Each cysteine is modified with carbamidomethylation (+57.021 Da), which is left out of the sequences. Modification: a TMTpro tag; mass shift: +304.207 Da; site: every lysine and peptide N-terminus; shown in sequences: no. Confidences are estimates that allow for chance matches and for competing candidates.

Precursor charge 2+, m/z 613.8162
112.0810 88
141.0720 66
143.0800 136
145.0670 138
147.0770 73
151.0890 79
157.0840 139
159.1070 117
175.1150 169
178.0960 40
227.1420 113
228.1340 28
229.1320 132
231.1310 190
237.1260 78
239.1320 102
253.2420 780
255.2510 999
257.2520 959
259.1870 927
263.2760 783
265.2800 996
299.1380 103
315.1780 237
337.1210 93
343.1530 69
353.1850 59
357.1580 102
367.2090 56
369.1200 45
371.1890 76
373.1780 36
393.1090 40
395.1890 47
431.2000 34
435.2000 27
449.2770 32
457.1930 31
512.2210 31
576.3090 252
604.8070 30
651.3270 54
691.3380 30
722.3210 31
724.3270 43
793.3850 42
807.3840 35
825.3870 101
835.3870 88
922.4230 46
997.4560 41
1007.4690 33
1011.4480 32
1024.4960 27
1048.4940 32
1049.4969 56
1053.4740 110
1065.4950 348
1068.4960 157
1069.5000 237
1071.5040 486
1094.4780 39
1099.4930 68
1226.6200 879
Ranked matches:
1. SGSDSSVGAR	0.90
Molecular formula: C42[13C]7H84N14[15N]2O20
Precursor mass error: -3.7 ppm
Matched intensity: 14%
Residues the ladder does not order: G2-S3, V7-R10
Ions assigned:
112.0810 88 unassigned
141.0720 66 unassigned
143.0800 136 unassigned
145.0670 138 unassigned
147.0770 73 unassigned
151.0890 79 unassigned
157.0840 139 unassigned
159.1070 117 unassigned
175.1150 169 unassigned
178.0960 40 unassigned
227.1420 113 unassigned
228.1340 28 unassigned
229.1320 132 y2-NH3
231.1310 190 unassigned
237.1260 78 unassigned
239.1320 102 unassigned
253.2420 780 unassigned
255.2510 999 unassigned
257.2520 959 unassigned
259.1870 927 unassigned
263.2760 783 unassigned
265.2800 996 unassigned
299.1380 103 unassigned
315.1780 237 unassigned
337.1210 93 unassigned
343.1530 69 unassigned
353.1850 59 unassigned
357.1580 102 unassigned
367.2090 56 unassigned
369.1200 45 unassigned
371.1890 76 unassigned
373.1780 36 unassigned
393.1090 40 unassigned
395.1890 47 unassigned
431.2000 34 unassigned
435.2000 27 unassigned
449.2770 32 unassigned
457.1930 31 unassigned
512.2210 31 unassigned
576.3090 252 y6
604.8070 30 precursor-H2O²⁺
651.3270 54 b4
691.3380 30 y7
722.3210 31 unassigned
724.3270 43 unassigned
793.3850 42 unassigned
807.3840 35 b6-H2O
825.3870 101 b6
835.3870 88 y9
922.4230 46 unassigned
997.4560 41 unassigned
1007.4690 33 unassigned
1011.4480 32 unassigned
1024.4960 27 unassigned
1048.4940 32 unassigned
1049.4969 56 unassigned
1053.4740 110 unassigned
1065.4950 348 unassigned
1068.4960 157 unassigned
1069.5000 237 unassigned
1071.5040 486 unassigned
1094.4780 39 unassigned
1099.4930 68 unassigned
1226.6200 879 precursor

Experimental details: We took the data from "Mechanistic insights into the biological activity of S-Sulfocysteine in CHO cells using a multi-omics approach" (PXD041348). Sample organism: Cricetulus griseus. Sample conditions: run type: fraction series; strain: CHO-K1 GS; material: cells; extract: tryptic peptides, high pH reversed-phase fraction; fraction: fraction 1. Peptides were produced with trypsin as the protease. Instrument | timsTOF Pro.